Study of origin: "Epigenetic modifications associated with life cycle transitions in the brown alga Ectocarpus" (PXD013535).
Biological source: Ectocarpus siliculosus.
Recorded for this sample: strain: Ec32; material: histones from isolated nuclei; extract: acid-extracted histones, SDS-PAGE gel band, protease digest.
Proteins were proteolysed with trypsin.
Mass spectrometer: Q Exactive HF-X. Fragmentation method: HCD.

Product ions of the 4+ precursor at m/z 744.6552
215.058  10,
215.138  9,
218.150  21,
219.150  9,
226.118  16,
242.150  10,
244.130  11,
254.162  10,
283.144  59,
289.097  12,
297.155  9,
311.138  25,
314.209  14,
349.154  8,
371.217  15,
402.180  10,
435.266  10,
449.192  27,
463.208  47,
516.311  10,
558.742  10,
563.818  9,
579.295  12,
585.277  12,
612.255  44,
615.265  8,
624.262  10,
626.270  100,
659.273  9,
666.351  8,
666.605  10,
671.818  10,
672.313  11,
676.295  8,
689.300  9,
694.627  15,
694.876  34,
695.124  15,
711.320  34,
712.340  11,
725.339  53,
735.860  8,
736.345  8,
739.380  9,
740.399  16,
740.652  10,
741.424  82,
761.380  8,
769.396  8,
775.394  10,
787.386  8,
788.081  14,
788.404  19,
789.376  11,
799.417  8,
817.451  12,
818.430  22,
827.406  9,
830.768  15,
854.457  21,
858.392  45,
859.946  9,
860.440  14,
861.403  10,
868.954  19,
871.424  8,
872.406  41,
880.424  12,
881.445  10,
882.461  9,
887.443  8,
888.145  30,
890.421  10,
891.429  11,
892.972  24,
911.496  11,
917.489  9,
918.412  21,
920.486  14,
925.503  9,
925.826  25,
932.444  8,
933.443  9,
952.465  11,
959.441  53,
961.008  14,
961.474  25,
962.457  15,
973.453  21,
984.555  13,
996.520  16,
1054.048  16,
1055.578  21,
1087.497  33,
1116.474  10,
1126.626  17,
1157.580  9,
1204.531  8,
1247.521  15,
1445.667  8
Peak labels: y2 +AK = 218.150; y6 = 516.311; y8 +PQ = 741.424; y8++ = 371.217; y9++ +K = 435.266; y10 +D = 984.555; y11 +A = 1055.578; y12 +A = 1126.626; y12++ = 563.818; y23+++ = 788.081; y24+++ +K = 830.768; y25+++ +A = 854.457; y26+++ +T = 888.145; y26++++ = 666.351; y27+++ +L = 925.826; y27++++ = 694.627; b3 +SLL = 314.209; b15++ = 818.430; b16++ +T = 868.954; b17++ +L = 925.503; b18++ +A = 961.008; b19++ +A = 996.520; b20++ +D = 1054.048; b16-H2O++ = 859.946; b16-NH3++ = 860.440; prec-NH3++++ = 740.399; int PQA = 297.155; y26++++ isotope = 666.605; y27++++ isotope = 694.876; y27++++ 2nd isotope = 695.124; prec-NH3++++ isotope = 740.652
What it could be:
1. SLLTAKAYSLRDAMNTLAADKPQAAGVAK: 0.99
Precursor mass error: +0.2 ppm; Explained intensity: 32%; Bond coverage: 14 of 28; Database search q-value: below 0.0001; From protein: Extrinsic protein in photosystem II (Esi_0099_0089, D8LUC2); Protein's organism: Ectocarpus siliculosus; Neutral mass: 2974.592 Da; Order not shown by the fragments: S1-L2, A7-N15, P22-Q23, A24-V27, A28-K29